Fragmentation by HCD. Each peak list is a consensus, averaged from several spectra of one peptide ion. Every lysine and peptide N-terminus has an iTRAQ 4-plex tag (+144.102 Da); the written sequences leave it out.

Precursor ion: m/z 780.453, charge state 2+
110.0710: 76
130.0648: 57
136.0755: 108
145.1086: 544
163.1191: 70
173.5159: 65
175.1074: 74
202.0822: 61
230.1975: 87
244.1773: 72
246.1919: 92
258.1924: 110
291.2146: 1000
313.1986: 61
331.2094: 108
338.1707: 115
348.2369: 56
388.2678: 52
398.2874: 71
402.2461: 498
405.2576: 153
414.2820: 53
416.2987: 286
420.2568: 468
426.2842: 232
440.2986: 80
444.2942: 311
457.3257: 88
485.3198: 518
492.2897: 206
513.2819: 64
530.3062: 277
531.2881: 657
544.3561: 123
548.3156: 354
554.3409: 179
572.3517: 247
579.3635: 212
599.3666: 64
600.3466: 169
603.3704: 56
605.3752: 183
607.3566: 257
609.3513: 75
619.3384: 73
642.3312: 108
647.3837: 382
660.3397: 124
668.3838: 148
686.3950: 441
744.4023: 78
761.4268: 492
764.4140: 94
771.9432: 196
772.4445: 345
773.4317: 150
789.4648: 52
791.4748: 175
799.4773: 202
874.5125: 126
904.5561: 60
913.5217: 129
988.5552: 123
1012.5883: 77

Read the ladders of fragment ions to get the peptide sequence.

Charge 2+ and m/z 780.453 put the neutral mass of the precursor at 1558.891 Da.

From the C-terminus, the y series, with water plus one proton (19.018) as its origin:
y1 291.2146: +272.1968 = K(+144.10)
y2 420.2568: +129.0422 = E
y3 548.3156: +128.0588 = Q
y4 647.3837: +99.0681 = V
y5 761.4268: +114.0431 = N
y6 874.5125: +113.0857 = L/I
y7 988.5552: +114.0427 = N
Last y ion to whole peptide (MH+): 571.34 = an unassigned stretch

b ladder as read from the N-terminus, with a proton (1.007) as the base:
b1 258.1924: +257.1851 = L/I with the terminal +144.10
b3 485.3198: +227.1274 = a gap (could be A + R, or L/I + N, or Q + V, in either order)
b4 572.3517: +87.0319 = S
b5 686.3950: +114.0433 = N
b6 799.4773: +113.0823 = L/I
b7 913.5217: +114.0444 = N
b8 1012.5883: +99.0666 = V
Step from the last b ion to MH+ less water: 529.30 = an unassigned stretch

Combined: L[gap 227.1274]SNLNVQEK. These steps give only the mass of each gap. L is written for L/I.

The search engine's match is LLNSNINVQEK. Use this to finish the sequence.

227.1274 Da is LN, whose residues add up to 227.127.
Peptide mass: 1558.892 Da (calculated).

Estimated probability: 0.99
Fragment assignments: 291.2146 (y1); 531.2881 (y3-NH3); 145.1086 (cleaved tag); 485.3198 (b3); 402.2461 (y2-H2O); 761.4268 (y5); 420.2568 (y2); 686.3950 (b5); 647.3837 (y4); 548.3156 (y3); 772.4445 (precursor-NH3(2+) M+1); 530.3062 (y3-H2O); 572.3517 (b4); 799.4773 (b6); 771.9432 (precursor-NH3(2+)); 554.3409 (b4-H2O); 668.3838 (b5-H2O); 913.5217 (b7); 874.5125 (y6); 544.3561 (a4); 988.5552 (y7); 258.1924 (b1); 457.3257 (a3); 230.1975 (a1); 744.4023 (y5-NH3); 1012.5883 (b8); 202.0822 (NS internal)